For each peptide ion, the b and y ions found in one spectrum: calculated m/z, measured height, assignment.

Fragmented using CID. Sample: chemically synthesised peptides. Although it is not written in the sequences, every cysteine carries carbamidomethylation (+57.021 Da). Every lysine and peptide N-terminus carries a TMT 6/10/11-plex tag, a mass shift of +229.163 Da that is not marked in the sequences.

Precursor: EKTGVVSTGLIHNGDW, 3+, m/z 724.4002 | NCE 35
359.2128 2 b1
437.7736 5 b4^2
487.3078 16 b5^2
491.1885 3 y4
536.8420 22 b6^2
580.3580 7 b7^2
628.2474 21 y5
630.8818 7 b8^2
659.3926 64 b9^2
716.4707 47 b2
741.3315 3 y6
772.4766 100 b11^2
841.0061 14 b12^2
854.4155 2 y7
911.4370 2 y8
973.6083 2 b5
984.0518 5 b15^2
1099.5167 3 y10
1198.5851 2 y11
1543.9459 2 b11

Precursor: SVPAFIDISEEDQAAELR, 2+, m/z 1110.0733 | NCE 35
317.2022 9 b1
416.2707 37 b2
417.2456 3 y3
488.2827 3 y4
513.3234 3 b3
559.3198 5 y5
574.2650 2 y10^2
584.3605 12 b4
687.3784 50 y6
688.3204 11 y12^2
731.4290 27 b5
744.8625 1 y13^2
802.4053 11 y7
844.5130 16 b6
902.4416 6 y16^2
931.4479 16 y8
951.9758 9 y17^2
959.5400 64 b7
1060.4906 18 y9
1072.6240 17 b8
1147.5226 20 y10
1159.6560 6 b9
1260.6067 64 y11
1288.6986 6 b10
1375.6335 29 y12
1417.7412 8 b11
1488.7177 18 y13
1532.7682 41 b12
1635.7860 11 y14
1660.8268 2 b13
1706.8231 5 y15
1731.8639 3 b14
1802.9010 7 b15
1803.8760 100 y16
1902.9443 5 y17
1931.9436 9 b16

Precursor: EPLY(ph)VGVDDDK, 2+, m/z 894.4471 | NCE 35
359.2128 67 b1
376.2757 100 y1
456.2656 19 b2
491.3027 48 y2
569.3496 11 b3
606.3297 40 y3
610.2759 2 y8^2
666.8179 3 y9^2
715.3443 18 y10^2
721.3566 14 y4
812.3793 26 b4
820.4250 11 y5
877.4465 49 y6
911.4477 17 b5
968.4692 5 b6
976.5148 24 y7
1067.5376 11 b7
1182.5646 39 b8
1219.5446 10 y8
1297.5914 37 b9
1332.6285 30 y9
1412.6184 60 b10
1429.6814 85 y10

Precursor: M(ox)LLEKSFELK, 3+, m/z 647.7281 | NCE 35
188.6415 1 y1^2
376.2757 41 y1
377.2056 19 b1
383.2390 1 y4^2
426.7551 7 y5^2
489.3598 48 y2
490.2897 19 b2
545.3408 42 b5^2
588.8568 17 b6^2
603.3737 100 b3
605.3840 67 y6^2
618.4024 57 y3
662.3910 17 b7^2
669.9053 29 y7^2
726.9123 69 b8^2
732.4163 19 b4
765.4708 26 y4
782.9894 84 y9^2
852.5028 42 y5
1209.7607 1 y6
1564.9714 2 y9
1565.9014 2 b9

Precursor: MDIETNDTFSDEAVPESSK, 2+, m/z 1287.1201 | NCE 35
376.2757 3 y1
463.3078 3 y2
476.2376 11 b2
550.3398 11 y3
589.3217 4 b3
679.3824 2 y4
718.3643 10 b4
776.4351 100 y5
819.4120 3 b5
875.5035 9 y6
933.4549 4 b6
946.5406 9 y7
1048.4818 32 b7
1049.5049 8 y17^2
1075.5833 24 y8
1149.5295 6 b8
1190.6102 4 y9
1277.6422 1 y10
1296.5979 3 b9
1383.6300 2 b10
1424.7107 5 y11
1498.6569 22 b11
1525.7583 17 y12
1627.6995 9 b12
1640.7853 3 y13
1698.7366 15 b13
1754.8282 3 y14
1797.8051 47 b14
1855.8759 3 y15
1984.9185 2 y16

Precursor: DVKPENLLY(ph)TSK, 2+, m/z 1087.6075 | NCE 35
345.1971 8 b1
376.2757 6 y1
444.2656 6 b2
463.3078 8 y2
564.3555 12 y3
627.8765 1 b7^2
684.4186 4 b8^2
801.5234 98 b3
807.3851 17 y4
856.4572 1 b10^2
865.9783 27 y10^2
898.5762 2 b4
899.9733 1 b11^2
915.5126 75 y11^2
920.4692 10 y5
1027.6188 21 b5
1033.5532 10 y6
1141.6617 10 b6
1147.5962 19 y7
1254.7458 10 b7
1276.6388 10 y8
1367.8298 16 b8
1373.6915 100 y9
1610.8595 6 b9
1711.9072 1 b10
1730.9495 5 y10
1830.0178 10 y11

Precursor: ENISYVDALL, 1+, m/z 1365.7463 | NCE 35
473.2557 12 b2
586.3398 21 b3
673.3718 24 b4
836.4351 36 b5
935.5035 39 b6
1050.5305 100 b7
1121.5676 52 b8
1234.6517 36 b9

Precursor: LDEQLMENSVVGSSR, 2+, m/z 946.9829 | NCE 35
343.2543 17 b1
349.1830 2 y3
406.2045 13 y4
458.2812 100 b2
505.2729 15 y5
587.3238 40 b3
589.7953 1 y11^2
604.3413 16 y6
691.3734 16 y7
715.3824 59 b4
718.3459 1 y13^2
775.8594 1 y14^2
805.4163 57 y8
828.4664 65 b5
934.4589 14 y9
959.5070 36 b6
1065.4994 55 y10
1088.5496 48 b7
1178.5834 40 y11
1202.5924 19 b8
1289.6245 36 b9
1306.6420 32 y12
1388.6929 17 b10
1435.6846 79 y13
1487.7614 22 b11
1544.7827 4 b12
1550.7115 34 y14
1631.8148 2 b13
1718.8468 10 b14

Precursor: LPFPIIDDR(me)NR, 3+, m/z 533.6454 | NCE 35
175.1190 4 y1
230.1430 74 y3^2
287.6564 100 y4^2
289.1619 9 y2
343.2543 30 b1
345.1699 4 y5^2
401.7119 5 y6^2
440.3070 3 b2
459.2786 5 y3
506.7803 14 y8^2
574.3056 4 y4
580.3146 2 y9^2
587.3754 43 b3
628.8409 80 y10^2
655.8871 2 b9^2
684.4282 3 b4
689.3325 2 y5
712.9086 12 b10^2
797.5123 12 b5
802.4166 1 y6
910.5963 2 b6
1025.6233 24 b7
1140.6503 13 b8

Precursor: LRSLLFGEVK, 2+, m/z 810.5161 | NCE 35
343.2543 15 b1
376.2757 100 y1
461.2840 2 y6^2
475.3441 85 y2
499.3554 12 b2
508.8264 2 b7^2
517.8260 8 y7^2
561.3420 8 y8^2
573.3477 22 b8^2
586.3874 18 b3
604.3867 10 y3
622.8818 12 b9^2
639.3926 15 y9^2
661.4082 52 y4
699.4715 20 b4
812.5555 2 b5
921.5607 18 y6
959.6240 18 b6
1016.6454 18 b7
1034.6448 18 y7
1121.6768 30 y8
1145.6880 90 b8
1244.7565 52 b9
1277.7778 2 y9

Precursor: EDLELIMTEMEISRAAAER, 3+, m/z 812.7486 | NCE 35
337.1906 3 y6^2
359.2128 16 b1
375.1987 4 y3
380.7067 1 y7^2
437.2487 10 y8^2
446.2358 8 y4
474.2397 66 b2
501.7700 5 y9^2
517.2729 14 y5
567.2902 22 y10^2
587.3238 38 b3
631.8115 5 y11^2
673.3740 8 y6
682.3354 14 y12^2
716.3664 45 b4
747.8556 50 y13^2
760.4060 15 y7
804.3976 43 y14^2
829.4504 43 b5
860.9396 29 y15^2
873.4901 5 y8
925.4609 13 y16^2
942.5345 41 b6
960.4865 17 b14^2
982.0030 95 y17^2
996.0050 6 b15^2
1031.5236 44 b16^2
1039.5165 24 y18^2
1067.0421 10 b17^2
1073.5751 14 b7
1131.5634 100 b18^2
1133.5731 19 y10
1174.6227 5 b8
1262.6157 1 y11
1303.6653 7 b9
1363.6635 1 y12
1434.7058 4 b10
1494.7040 2 y13
1563.7484 4 b11

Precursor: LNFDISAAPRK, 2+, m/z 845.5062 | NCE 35
343.2543 10 b1
376.2757 18 y1
386.2556 1 y5^2
429.7716 2 y6^2
457.2972 9 b2
486.3136 29 y7^2
543.8271 5 y8^2
604.3656 9 b3
617.3613 2 y9^2
629.4296 16 y3
657.8720 6 b10^2
674.3828 2 y10^2
700.4667 10 y4
719.3926 100 b4
771.5038 7 y5
832.4766 11 b5
858.5359 20 y6
919.5087 6 b6
971.6199 77 y7
990.5458 8 b7
1061.5829 17 b8
1086.6469 11 y8
1233.7153 10 y9
1314.7367 11 b10
1347.7582 22 y10

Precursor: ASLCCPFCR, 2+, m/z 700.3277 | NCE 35
301.2073 34 b1
335.1496 5 y2
370.1544 5 y5^2
388.2393 37 b2
450.1697 1 y6^2
482.2180 3 y3
501.3234 31 b3
550.2277 1 y8^2
579.2708 39 y4
661.3541 46 b4
739.3015 28 y5
821.3847 100 b5
899.3321 42 y6
918.4375 2 b6
1012.4161 28 y7
1065.5059 40 b7
1099.4481 82 y8
1225.5365 22 b8